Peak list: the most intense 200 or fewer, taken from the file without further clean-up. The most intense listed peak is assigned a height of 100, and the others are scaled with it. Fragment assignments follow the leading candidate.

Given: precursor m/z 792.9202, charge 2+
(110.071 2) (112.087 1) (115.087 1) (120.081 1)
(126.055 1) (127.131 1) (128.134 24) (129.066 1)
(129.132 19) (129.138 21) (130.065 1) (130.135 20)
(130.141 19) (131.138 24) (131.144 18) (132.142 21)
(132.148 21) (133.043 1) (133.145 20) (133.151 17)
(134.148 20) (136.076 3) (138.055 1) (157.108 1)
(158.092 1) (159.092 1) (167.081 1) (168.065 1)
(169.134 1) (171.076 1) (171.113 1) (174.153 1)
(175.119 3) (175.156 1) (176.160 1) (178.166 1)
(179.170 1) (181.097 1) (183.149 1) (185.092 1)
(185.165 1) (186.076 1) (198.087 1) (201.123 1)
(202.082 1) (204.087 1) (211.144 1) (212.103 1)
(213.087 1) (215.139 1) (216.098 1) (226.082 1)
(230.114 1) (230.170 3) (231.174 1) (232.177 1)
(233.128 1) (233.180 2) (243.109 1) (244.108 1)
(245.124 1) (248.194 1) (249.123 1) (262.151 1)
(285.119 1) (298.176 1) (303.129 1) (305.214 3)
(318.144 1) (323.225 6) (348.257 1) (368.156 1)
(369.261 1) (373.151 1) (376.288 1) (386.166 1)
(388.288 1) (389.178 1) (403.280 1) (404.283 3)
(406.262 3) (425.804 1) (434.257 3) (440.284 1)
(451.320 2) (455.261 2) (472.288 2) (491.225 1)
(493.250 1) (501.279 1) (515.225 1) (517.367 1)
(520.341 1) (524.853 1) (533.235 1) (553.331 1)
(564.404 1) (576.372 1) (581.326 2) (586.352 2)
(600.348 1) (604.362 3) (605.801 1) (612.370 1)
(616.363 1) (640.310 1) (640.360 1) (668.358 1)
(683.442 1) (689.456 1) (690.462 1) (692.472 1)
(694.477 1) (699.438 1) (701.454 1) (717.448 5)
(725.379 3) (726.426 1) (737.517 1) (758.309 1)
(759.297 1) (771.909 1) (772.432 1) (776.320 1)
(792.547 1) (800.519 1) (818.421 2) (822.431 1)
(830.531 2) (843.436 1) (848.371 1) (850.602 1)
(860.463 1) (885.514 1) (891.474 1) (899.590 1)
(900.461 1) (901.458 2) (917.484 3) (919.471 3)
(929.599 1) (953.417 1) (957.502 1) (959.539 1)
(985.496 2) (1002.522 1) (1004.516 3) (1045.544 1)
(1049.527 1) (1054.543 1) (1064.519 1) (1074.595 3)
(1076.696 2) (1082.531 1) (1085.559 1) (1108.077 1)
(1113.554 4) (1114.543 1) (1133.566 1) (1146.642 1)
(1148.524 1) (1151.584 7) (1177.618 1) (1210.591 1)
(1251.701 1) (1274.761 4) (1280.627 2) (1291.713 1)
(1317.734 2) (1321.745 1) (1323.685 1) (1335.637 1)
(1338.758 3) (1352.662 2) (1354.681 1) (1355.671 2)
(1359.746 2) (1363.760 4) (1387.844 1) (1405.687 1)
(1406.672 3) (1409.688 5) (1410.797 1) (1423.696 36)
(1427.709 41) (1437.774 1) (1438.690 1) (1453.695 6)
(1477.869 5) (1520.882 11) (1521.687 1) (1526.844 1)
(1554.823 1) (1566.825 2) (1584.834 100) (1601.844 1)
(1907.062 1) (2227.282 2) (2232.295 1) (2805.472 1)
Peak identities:
1584.834 parent
128.134 reporter
131.138 reporter
129.138 reporter
132.148 reporter
132.142 reporter
134.148 reporter
130.135 reporter
133.145 reporter
129.132 reporter
130.141 reporter
131.144 reporter
133.151 reporter
1151.584 y10
1113.554 b7
1004.516 y9
305.214 tag ion
725.379 b4
434.257 b1
136.076 immonium Y
175.119 y1
406.262 a1
917.484 y8
472.288 y4
985.496 b6
455.261 y4-NH3
581.326 b2
668.358 b3
860.463 y7
120.081 immonium F
600.348 y5
957.502 a6
1085.559 a7
822.431 b5
245.124 y2-NH3
1323.685 b9
262.151 y2
158.092 y1-NH3
640.360 a3
112.087 immonium R-NH3
127.131 reporter
553.331 a2
1133.566 y10-H2O
843.436 y7-NH3
900.461 y8-NH3
157.108 y1-H2O
Peptide: [TMTpro]-EFSGPYQPLSR [strong]
Mods: a TMTpro tag on the N-terminus
Mass error: -0.6 ppm
Matched intensity: 63%
Cleavages seen: 9 of 10
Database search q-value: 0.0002
Protein: Transient receptor potential cation channel subfamily V member 2 (Trpv2, Q9WUD2)
Observed mass: 1583.826 Da
Stretches of unproven order: P8-L9

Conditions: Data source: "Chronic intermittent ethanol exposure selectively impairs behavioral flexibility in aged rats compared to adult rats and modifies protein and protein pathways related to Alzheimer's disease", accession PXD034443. The sample is from Rattus norvegicus. Proteins were subjected to digestion with trypsin. These spectra were measured on Q Exactive HF.